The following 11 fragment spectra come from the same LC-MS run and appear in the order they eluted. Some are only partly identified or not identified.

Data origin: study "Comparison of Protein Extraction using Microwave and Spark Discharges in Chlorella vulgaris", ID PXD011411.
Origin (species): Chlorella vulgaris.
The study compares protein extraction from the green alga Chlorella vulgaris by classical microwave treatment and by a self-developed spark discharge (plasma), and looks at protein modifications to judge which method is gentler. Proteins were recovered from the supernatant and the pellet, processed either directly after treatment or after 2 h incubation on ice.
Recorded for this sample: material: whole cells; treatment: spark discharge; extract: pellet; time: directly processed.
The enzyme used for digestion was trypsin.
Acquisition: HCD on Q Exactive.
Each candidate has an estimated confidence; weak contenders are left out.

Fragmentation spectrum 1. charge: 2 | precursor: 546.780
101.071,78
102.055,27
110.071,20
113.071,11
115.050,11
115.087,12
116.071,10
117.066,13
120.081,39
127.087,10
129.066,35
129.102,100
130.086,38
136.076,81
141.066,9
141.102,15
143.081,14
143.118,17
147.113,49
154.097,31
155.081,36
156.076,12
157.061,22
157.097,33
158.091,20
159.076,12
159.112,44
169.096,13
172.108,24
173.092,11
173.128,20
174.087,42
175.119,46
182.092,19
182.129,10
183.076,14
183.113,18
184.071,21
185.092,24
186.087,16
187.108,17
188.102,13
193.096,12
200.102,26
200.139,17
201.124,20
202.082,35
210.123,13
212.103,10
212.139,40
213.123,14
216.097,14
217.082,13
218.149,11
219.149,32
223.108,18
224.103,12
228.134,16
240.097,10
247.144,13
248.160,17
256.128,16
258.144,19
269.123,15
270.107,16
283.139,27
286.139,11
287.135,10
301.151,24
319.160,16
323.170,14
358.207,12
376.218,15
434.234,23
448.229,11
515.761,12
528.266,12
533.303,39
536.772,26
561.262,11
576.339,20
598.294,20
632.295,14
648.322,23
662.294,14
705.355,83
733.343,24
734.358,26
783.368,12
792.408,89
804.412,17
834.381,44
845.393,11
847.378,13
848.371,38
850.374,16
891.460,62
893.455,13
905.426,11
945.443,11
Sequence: NSVSESLQTK, probable
Formula: C44H77N13O19 | Matched intensity: 26%
Peaks accounted for: imm Q (101.071); imm E (102.055); y1-H2O (129.102); y1-NH3 (130.086); y1 (147.113); a2 (174.087); b2-H2O (184.071); b2 (202.082); y2 (248.160); b3-H2O (283.139); b3 (301.151); y3-H2O (358.207); y3 (376.218); y5 (576.339); y7 (792.408); b8 (845.393)

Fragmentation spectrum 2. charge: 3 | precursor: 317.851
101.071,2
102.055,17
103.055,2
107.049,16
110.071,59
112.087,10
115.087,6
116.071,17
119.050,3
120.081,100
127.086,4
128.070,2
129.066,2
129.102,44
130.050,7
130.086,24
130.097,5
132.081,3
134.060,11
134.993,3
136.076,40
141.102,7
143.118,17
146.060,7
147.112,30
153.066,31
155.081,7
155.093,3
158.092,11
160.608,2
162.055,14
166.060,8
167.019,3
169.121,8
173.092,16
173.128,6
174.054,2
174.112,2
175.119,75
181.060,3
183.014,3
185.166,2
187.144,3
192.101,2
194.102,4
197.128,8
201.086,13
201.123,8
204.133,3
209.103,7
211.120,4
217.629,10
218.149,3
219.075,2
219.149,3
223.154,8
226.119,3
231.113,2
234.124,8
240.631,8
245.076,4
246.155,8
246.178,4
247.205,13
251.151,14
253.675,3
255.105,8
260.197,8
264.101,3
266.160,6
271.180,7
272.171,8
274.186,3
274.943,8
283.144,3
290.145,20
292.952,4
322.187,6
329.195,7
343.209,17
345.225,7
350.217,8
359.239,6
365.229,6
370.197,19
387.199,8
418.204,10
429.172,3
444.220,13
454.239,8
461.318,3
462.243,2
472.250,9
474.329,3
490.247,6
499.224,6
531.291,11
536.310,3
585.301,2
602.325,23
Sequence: VLHAINER, likely
Peaks accounted for: imm E (102.055); imm H (110.071); imm R-NH3 (112.087); y1-NH3 (158.092); y1 (175.119); a2 (185.166); internal-LHA (322.187); b3 (350.217); y6 2+ (370.197); y3 (418.204); y4 (531.291); y5-NH3 (585.301); y5 (602.325)

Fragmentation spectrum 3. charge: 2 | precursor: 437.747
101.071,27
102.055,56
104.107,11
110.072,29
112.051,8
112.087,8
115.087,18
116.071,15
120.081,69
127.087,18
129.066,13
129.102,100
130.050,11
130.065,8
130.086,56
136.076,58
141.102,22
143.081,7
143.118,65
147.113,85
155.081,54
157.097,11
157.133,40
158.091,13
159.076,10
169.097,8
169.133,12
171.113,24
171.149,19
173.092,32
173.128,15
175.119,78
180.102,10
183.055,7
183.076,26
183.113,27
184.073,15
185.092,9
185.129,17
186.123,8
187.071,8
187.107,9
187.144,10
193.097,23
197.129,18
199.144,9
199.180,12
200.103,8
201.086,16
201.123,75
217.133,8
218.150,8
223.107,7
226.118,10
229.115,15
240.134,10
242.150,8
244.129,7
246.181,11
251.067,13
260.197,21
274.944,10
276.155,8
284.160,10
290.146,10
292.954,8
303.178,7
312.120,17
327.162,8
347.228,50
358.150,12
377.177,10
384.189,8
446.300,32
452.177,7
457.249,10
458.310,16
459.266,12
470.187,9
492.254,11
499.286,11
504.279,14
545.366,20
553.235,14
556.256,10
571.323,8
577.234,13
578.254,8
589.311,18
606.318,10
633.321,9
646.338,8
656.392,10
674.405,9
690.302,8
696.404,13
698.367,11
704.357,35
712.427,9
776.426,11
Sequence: EAEVVSLK, probable
Formula: C38H67N9O14 | Matched intensity: 27%
Peaks accounted for: a1 (102.055); y1-H2O (129.102); y1-NH3 (130.086); y1 (147.113); a2 (173.092); b2-H2O (183.076); b2 (201.086); y2 (260.197); b3-H2O (312.120); y3 (347.228); y4 (446.300); y5 (545.366); y6-H2O (656.392); y6 (674.405)

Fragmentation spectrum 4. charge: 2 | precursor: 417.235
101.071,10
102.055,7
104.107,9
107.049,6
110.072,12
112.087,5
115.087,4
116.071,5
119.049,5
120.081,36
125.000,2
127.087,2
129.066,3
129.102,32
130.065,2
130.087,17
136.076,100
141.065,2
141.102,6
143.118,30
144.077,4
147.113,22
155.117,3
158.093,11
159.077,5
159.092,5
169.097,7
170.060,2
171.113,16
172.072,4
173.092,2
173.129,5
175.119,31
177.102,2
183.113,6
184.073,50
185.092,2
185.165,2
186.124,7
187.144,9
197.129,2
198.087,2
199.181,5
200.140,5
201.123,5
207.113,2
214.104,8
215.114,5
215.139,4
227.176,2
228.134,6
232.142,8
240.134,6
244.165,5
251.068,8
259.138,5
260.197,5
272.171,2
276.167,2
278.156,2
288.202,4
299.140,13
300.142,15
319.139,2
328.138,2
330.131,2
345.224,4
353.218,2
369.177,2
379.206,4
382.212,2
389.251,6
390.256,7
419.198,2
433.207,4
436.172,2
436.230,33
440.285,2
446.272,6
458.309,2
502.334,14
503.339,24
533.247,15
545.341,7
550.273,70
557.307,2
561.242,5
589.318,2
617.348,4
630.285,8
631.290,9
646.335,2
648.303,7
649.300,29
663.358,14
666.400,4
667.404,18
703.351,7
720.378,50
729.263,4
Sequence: LGINGFGR, confident
Formula: C37H60N12O10 | Matched intensity: 34%
Peaks accounted for: imm R-NH3 (112.087); imm F (120.081); a2 (143.118); y1-NH3 (158.093); b2 (171.113); y1 (175.119); y2-NH3 (215.114); y2 (232.142); internal-NGF (319.139); y3 (379.206); y4 (436.230); y5-NH3 (533.247); y5 (550.273); y6-NH3 (646.335); y6 (663.358); y7-NH3 (703.351); y7 (720.378)

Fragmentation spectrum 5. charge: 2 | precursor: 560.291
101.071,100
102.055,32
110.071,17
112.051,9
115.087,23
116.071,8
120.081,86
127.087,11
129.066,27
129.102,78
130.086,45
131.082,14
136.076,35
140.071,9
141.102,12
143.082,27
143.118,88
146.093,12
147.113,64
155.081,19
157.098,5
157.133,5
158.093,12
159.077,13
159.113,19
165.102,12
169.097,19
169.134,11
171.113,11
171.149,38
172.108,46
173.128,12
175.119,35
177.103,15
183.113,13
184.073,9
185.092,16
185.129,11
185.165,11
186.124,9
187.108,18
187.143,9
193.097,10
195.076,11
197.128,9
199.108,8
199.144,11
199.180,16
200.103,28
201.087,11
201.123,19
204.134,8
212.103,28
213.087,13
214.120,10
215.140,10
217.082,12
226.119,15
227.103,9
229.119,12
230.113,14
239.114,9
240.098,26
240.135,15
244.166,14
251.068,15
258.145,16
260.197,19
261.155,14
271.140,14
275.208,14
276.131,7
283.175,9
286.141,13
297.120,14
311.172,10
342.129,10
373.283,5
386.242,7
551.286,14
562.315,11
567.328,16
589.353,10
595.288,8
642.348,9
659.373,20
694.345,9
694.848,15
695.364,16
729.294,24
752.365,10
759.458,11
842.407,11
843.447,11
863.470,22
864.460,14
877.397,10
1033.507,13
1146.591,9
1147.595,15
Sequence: QQGFNGDLLK, probable
Formula: C49H78N14O16 | Matched intensity: 30%
Peaks accounted for: a1 (101.071); imm F (120.081); y1-H2O (129.102); y1-NH3 (130.086); y1 (147.113); b2-H2O (239.114); b2-NH3 (240.098); y2 (260.197); internal-GDL (286.141); b3-NH3 (297.120); y3 (373.283); p-H2O 2+ (551.286); y6-NH3 (642.348); y6 (659.373); b7-H2O (729.294); y8 (863.470)

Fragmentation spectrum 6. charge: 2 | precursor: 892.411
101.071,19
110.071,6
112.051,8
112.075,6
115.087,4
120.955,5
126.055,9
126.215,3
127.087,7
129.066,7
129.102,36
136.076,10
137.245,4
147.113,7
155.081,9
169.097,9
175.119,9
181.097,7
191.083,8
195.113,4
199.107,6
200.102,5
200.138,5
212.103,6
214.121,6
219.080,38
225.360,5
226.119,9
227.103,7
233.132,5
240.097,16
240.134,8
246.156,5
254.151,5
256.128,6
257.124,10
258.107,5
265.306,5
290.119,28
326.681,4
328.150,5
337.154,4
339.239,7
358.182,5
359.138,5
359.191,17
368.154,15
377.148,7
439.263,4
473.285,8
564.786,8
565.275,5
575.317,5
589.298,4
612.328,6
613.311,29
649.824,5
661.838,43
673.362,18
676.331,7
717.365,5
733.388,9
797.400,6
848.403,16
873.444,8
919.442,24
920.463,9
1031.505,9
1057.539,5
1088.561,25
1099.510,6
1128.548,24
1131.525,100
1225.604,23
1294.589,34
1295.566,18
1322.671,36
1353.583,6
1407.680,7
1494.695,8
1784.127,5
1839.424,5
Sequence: M(ox)AASLYPDAASDEGTLR, confident
Formula: C74H118N20O29S | Matched intensity: 34%
Peaks accounted for: imm Y (136.076); b2-CH4SO (155.081); y1 (175.119); a2 (191.083); b2 (219.080); b3-CH4SO (226.119); internal-DAA (258.107); b3 (290.119); b4-H2O (359.138); b4 (377.148); y5 (575.317); b6-CH4SO (589.298); y8 (848.403); y9 (919.442); y11 (1131.525); y12 (1294.589); y13 (1407.680); y14 (1494.695)

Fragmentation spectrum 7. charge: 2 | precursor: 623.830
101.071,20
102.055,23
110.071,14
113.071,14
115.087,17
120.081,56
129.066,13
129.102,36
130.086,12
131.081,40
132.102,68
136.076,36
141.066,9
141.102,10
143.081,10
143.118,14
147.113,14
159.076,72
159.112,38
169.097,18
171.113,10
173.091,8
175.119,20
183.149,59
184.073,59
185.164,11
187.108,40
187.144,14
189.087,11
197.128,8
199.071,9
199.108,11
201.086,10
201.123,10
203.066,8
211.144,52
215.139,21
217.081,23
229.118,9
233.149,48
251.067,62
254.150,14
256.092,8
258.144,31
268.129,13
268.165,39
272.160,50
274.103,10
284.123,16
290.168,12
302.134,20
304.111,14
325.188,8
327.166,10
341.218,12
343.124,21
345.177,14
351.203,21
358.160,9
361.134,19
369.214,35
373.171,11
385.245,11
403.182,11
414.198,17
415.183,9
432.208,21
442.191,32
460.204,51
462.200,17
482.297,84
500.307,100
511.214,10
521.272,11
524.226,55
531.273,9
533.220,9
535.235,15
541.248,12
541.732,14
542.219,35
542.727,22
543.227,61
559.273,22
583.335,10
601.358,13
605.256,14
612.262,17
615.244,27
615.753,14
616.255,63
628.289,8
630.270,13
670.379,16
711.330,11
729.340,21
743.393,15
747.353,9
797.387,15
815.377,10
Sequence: no peptide assigned

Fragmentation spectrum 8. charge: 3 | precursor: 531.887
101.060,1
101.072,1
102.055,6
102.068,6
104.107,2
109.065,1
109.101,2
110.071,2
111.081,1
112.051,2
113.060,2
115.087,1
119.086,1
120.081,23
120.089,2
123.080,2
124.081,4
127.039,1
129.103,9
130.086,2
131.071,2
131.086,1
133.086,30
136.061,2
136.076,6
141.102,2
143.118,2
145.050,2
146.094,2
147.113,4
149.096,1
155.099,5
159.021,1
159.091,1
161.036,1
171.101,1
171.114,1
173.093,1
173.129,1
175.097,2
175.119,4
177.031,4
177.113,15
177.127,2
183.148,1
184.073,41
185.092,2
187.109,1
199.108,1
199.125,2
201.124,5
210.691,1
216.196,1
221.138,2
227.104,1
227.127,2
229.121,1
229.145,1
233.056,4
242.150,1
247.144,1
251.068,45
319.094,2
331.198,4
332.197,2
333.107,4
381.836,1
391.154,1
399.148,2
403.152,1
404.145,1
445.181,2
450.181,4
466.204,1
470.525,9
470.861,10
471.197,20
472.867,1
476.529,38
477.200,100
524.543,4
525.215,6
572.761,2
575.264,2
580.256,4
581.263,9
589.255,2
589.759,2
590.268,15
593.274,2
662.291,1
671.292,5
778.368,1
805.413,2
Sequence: none found

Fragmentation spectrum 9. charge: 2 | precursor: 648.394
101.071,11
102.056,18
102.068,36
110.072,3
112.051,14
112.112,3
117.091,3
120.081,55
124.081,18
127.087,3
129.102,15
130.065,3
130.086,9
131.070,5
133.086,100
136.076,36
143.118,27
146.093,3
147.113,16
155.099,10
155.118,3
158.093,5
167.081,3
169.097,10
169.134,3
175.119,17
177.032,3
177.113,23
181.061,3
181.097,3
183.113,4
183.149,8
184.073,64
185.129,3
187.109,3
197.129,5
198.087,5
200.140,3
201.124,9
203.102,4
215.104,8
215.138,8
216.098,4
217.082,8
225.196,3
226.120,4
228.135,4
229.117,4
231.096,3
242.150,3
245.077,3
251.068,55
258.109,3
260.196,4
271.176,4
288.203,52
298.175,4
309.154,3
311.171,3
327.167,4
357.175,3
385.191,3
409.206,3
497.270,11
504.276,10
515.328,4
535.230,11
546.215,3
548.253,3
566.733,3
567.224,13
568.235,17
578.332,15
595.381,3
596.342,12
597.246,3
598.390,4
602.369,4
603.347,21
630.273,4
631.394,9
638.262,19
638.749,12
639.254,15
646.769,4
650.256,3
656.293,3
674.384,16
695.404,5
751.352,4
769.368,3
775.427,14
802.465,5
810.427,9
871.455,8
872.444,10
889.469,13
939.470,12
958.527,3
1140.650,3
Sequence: no confident match

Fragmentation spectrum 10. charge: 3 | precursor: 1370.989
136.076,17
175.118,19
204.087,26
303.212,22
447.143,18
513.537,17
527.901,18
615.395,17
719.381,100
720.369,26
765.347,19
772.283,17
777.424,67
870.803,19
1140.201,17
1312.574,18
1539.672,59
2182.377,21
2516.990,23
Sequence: no confident match

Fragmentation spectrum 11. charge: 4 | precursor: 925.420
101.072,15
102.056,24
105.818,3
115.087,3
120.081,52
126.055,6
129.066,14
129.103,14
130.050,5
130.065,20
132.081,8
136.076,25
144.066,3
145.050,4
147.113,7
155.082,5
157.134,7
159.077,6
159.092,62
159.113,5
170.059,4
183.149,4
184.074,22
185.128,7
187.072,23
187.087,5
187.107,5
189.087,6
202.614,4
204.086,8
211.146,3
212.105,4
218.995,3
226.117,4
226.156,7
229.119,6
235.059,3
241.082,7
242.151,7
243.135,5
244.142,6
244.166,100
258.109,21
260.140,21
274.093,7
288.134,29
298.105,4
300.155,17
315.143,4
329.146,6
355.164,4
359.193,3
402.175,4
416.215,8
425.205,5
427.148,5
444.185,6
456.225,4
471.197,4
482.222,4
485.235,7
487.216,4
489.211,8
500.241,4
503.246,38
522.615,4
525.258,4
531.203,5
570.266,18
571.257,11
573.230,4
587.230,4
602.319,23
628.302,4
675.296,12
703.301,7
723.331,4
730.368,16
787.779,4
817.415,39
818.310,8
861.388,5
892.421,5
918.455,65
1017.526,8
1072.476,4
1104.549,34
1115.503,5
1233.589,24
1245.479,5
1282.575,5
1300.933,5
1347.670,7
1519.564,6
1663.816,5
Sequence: unknown